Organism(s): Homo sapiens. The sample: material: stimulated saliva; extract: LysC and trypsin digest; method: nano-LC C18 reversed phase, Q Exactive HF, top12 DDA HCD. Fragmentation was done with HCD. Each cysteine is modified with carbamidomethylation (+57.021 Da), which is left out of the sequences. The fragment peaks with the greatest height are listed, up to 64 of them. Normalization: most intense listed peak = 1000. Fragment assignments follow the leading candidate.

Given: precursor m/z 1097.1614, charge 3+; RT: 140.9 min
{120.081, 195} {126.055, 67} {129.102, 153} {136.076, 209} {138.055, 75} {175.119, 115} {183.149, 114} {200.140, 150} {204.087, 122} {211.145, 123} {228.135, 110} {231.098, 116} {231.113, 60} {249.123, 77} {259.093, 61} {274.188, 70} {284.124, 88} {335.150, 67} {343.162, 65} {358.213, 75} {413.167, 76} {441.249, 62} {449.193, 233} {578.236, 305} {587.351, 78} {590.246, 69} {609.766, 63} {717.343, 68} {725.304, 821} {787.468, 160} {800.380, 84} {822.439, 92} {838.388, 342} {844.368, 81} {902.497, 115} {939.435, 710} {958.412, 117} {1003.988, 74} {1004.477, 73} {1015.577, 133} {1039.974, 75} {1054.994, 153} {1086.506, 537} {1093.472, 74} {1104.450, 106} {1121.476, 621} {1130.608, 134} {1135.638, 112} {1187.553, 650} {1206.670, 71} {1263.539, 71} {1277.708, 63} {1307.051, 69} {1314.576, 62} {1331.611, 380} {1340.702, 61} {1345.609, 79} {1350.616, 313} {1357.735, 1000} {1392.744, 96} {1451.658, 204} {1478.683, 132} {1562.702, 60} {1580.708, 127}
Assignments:
immonium F 120.08
immonium Y 136.08
y1 175.12
internal PI-CO 183.15
internal PI 211.15
internal TE 231.10
internal FT-H2O 231.11
internal FT 249.12
internal EE 259.09
y2 335.15
internal PIF 358.21
y3 449.19
y4 578.24
b10(2+) 609.77
internal PIFTEE 717.34
y5 725.30
y6 838.39
b7 844.37
y7 939.44
b8 958.41
y8 1086.51
b18-NH3(2+) 1093.47
b9-NH3 1104.45
b9 1121.48
y9 1187.55
b11-NH3 1314.58
b11 1331.61
y10 1350.62
y11 1451.66
b12 1478.68
b13-NH3 1562.70
y12 1580.71
Best candidate: KIEDENDNYPIFTEETYTFTIFENCR via the M+1 peak
Confidence: 0.90
Calculated monoisotopic mass: 3287.4605 Da; Intensity explained: 65%; Bond coverage: 18 of 25; From protein: Desmocollin-2 (DSC2, Q02487); Protein positions: 232-257; Observed mass: 3288.462 Da (M+1 peak); Order taken from the database: K1-D7, T13-E14